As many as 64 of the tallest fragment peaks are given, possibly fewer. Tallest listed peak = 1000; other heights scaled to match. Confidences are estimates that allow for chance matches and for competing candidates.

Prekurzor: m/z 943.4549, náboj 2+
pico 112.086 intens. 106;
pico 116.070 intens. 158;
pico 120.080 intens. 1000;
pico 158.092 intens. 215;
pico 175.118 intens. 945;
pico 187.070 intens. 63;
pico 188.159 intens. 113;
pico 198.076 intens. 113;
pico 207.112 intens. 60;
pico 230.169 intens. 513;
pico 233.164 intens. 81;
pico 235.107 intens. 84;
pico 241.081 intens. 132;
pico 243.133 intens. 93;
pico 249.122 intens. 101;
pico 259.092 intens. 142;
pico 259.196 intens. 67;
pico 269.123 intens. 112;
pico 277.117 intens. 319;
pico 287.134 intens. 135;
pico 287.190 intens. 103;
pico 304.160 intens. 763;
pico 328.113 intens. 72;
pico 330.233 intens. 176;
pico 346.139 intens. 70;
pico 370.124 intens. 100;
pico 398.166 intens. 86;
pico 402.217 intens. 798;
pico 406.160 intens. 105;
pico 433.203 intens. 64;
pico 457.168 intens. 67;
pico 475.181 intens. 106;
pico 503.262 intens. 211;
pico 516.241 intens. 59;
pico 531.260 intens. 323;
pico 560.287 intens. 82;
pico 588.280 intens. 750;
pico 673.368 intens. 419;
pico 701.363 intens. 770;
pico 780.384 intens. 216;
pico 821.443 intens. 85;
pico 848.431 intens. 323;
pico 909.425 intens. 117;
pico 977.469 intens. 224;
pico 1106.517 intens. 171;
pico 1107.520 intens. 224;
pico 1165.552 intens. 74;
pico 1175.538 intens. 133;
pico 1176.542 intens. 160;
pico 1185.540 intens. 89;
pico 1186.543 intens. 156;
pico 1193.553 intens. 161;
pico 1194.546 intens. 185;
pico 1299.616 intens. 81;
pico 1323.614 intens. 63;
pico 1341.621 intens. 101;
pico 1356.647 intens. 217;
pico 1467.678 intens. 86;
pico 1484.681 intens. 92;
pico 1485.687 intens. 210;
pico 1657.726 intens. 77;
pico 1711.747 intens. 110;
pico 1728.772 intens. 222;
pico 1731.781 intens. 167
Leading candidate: (+229.16)-GDEGIFEESFIEER, very high, 99%
Molecular formula: C80[13C]4H125N18[15N]O30
Mass error: +0.4 ppm
Matched intensity: 78%
Bond coverage: 12 of 13
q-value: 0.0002
Protein: Sorting nexin-12 (SNX12, Q9UMY4)
Organism: Homo sapiens
Neutral mass: 1884.895 Da
Ions assigned:
- imm. F, 120.080
- y(1), 175.118
- b(2), 402.217
- b(5), 701.363
- y(2), 304.160
- b(4), 588.280
- whole tag, 230.169
- a(5), 673.368
- b(6), 848.431
- b(3), 531.260
- internal FE, 277.117
- b(8) iso1, 1107.520
- b(7), 977.469
- y(6), 780.384
- y(1)-NH3, 158.092
- a(3), 503.262
- b(9) iso1, 1194.546
- b(8), 1106.517
- b(9), 1193.553
- b(9)-H2O iso1, 1176.542
- internal EE, 259.092
- y(2)-NH3, 287.134
- b(9)-H2O, 1175.538
- internal EE-H2O, 241.081
- y(7), 909.425
- imm. R-NH3, 112.086
- internal FEE, 406.160
- b(1), 287.190
- internal FE-CO, 249.122
- internal IE, 243.133
- y(12), 1484.681
- y(9), 1185.540
- internal SF, 235.107
- a(4), 560.287
- a(9), 1165.552
- a(1), 259.196
- y(3), 433.203
- internal EG, 187.070
- internal SF-CO, 207.112

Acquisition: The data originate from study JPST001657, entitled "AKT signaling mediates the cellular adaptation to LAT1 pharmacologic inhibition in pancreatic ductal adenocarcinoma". Sample source (organism): Homo sapiens. The sample: strain: MIA PaCa-2; material: cells. Protease used: trypsin. Acquisition was done on Q Exactive.